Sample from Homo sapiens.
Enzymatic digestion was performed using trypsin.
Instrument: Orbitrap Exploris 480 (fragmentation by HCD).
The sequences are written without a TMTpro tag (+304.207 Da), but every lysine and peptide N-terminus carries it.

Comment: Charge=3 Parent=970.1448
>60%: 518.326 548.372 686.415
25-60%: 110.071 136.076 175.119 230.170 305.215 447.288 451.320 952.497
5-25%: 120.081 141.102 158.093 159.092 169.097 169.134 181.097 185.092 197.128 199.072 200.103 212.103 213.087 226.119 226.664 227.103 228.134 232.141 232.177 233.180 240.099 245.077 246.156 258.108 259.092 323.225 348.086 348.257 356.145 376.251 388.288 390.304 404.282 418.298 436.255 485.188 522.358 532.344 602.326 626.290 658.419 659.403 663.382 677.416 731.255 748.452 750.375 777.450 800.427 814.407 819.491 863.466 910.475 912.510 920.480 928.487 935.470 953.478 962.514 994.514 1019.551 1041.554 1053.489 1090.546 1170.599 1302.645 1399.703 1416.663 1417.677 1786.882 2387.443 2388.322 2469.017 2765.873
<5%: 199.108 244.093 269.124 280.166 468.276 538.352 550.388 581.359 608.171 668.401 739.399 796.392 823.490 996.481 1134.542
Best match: AAAPAPEEEMDECEQALAAEPK
Conf.: 99%
Elemental formula: C111[13C]14H200N26[15N]4O44S2; Precursor mass error: -0.1 ppm
Ion assignments: 305.215 [tag ion], 348.086 [int(DEC)], 348.257 [a1], 356.145 [int(PEE)], 376.251 [b1], 447.288 [b2], 451.320 [y1], 485.188 [int(PEEE)], 518.326 [b3], 548.372 [y2], 658.419 [a5], 659.403 [y3-18], 668.401 [b5-18], 677.416 [y3], 686.415 [b5], 731.255 [int(PEEEMD)], 748.452 [y4], 819.491 [y5], 912.510 [b7], 1041.554 [b8], 1170.599 [b9], 1416.663 [b11], 1417.677 [b11 M+1]